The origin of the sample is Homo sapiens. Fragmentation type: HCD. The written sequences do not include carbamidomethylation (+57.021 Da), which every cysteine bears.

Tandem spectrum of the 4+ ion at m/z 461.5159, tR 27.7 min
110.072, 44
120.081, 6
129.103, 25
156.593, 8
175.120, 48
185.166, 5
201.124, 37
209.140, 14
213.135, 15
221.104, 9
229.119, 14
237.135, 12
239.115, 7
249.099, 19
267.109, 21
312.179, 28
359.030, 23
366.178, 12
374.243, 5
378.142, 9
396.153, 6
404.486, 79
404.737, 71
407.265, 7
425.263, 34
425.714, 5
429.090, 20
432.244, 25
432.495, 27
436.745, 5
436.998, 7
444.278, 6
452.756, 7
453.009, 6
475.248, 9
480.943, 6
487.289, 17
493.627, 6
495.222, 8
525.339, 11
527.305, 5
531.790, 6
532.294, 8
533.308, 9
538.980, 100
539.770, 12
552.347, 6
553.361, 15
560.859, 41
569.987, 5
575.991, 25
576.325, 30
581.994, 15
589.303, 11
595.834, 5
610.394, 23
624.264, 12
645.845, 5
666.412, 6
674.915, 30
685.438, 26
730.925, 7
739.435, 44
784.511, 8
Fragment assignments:
mz,ion
175.120,y1
312.179,y2
156.593,y2²⁺
425.263,y3
213.135,y3²⁺
553.361,y4
525.339,y8²⁺
560.859,y9²⁺
374.243,y9³⁺
610.394,y10²⁺
407.265,y10³⁺
674.915,y11²⁺
739.435,y12²⁺
538.980,y13³⁺
404.486,y13⁴⁺
581.994,y14³⁺
436.745,y14⁴⁺
229.119,b2
366.178,b3
495.222,b4
624.264,b5
539.770,b9²⁺
589.303,b10²⁺
645.845,b11²⁺
552.347,y9-NH3²⁺
730.925,y12-NH3²⁺
201.124,a2
239.115,internal EH-CO
249.099,internal EH-H2O
267.109,internal EH
378.142,internal EHE-H2O
396.153,internal EHE
110.072,Imm-H
404.737,y13⁴⁺ isotope
436.998,y14⁴⁺ isotope
Candidate: VEHEEVAQRVIKLHR
Conf.: 0.99
Close rivals: -
Formula: C80H135N27O23 | Calculated monoisotopic mass: 1842.0224 Da | Protein: Transmembrane and coiled-coil domain-containing protein 3 (TMCO3, Q6UWJ1) | Residues: 23-37 | Protein's organism: Homo sapiens | Stretches of unproven order: Q8-R9